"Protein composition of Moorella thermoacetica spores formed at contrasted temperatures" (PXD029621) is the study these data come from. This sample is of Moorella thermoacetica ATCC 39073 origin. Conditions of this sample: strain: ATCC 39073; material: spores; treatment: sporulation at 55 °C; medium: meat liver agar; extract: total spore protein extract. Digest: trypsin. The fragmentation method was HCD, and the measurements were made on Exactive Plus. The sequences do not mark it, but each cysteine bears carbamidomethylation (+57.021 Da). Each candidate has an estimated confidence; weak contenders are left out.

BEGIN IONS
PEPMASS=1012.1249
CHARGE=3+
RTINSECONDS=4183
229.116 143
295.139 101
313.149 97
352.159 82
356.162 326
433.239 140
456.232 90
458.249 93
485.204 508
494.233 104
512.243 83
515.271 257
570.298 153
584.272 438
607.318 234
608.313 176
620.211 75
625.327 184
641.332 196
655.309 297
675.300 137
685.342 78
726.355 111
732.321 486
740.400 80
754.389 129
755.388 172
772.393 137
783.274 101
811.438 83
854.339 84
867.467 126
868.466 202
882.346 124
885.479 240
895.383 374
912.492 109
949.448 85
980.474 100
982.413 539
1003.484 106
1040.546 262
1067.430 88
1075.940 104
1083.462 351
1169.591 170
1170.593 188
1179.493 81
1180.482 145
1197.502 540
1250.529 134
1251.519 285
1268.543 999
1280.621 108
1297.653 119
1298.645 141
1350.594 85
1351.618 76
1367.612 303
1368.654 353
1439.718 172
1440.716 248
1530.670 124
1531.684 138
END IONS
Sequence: AAGPNTIFIGPTGCM[+15.9949]YVANTSYGCGPWR (prob. 99%)
PTMs: oxidation on M15; Calculated monoisotopic mass: 3033.3572 Da; Mass error: -1.4 ppm; Matched intensity: 52%; Bond coverage: 15 of 27; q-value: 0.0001; Residues the ladder does not order: A1-T6, G10-M15, P26-R28
Fragment ions: internal PNT-H2O = 295.139, internal PNT = 313.149, y(3) = 458.249, b(6)-H2O = 494.233, b(6) = 512.243, y(4) = 515.271, b(7)-H2O = 607.318, b(7) = 625.327, y(5) = 675.300, y(6) = 732.321, b(8)-H2O = 754.389, b(8) = 772.393, b(9)-H2O = 867.467, b(9) = 885.479, y(7) = 895.383, y(8) = 982.413, y(9) = 1083.462, y(10)-H2O = 1179.493, y(10)-NH3 = 1180.482, y(10) = 1197.502, y(11)-H2O = 1250.529, y(11)-NH3 = 1251.519, y(11) = 1268.543, y(12)-NH3 = 1350.594, y(12) = 1367.612, y(13) = 1530.670, y(13) 13C = 1531.684